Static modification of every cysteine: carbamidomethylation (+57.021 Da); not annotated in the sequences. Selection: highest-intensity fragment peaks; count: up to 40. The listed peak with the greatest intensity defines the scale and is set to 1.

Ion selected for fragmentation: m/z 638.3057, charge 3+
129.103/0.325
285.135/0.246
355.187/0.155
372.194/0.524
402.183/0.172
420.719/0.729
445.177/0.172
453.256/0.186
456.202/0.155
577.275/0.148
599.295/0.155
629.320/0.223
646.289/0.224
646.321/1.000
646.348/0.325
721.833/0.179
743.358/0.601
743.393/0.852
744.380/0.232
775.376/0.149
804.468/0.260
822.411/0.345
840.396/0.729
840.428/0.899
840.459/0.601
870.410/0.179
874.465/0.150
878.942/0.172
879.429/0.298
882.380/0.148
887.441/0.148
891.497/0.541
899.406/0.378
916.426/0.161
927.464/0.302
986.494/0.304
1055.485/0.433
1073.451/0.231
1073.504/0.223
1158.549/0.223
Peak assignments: 646.32 = y6 | 840.43 = y8 +PP | 420.72 = y8 2+ | 927.46 = y9 +S | 1158.55 = y11 +CA | 721.83 = y13 2+ +FH | 372.19 = b4 | 1073.50 = b10 | 822.41 = y8-H2O | 870.41 = y16-NH3 2+ | 453.26 = b5-H2O | 1055.49 = b10-H2O | 129.10 = a2 | 285.14 = internal FH
Peptide matches:
#1 GVNTVFHCASPPPSSNNK	good
PTMs: only the fixed ones; Error: +2.9 ppm; Matched intensity: 43%; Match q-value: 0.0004; Taxon: Homo sapiens; Stretches of unproven order: G1-T4, F6-H7, C8-A9, P13-K18

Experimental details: Organism(s): Homo sapiens. Enzymatic digestion was performed using trypsin. The measurements were made on TripleTOF 5600.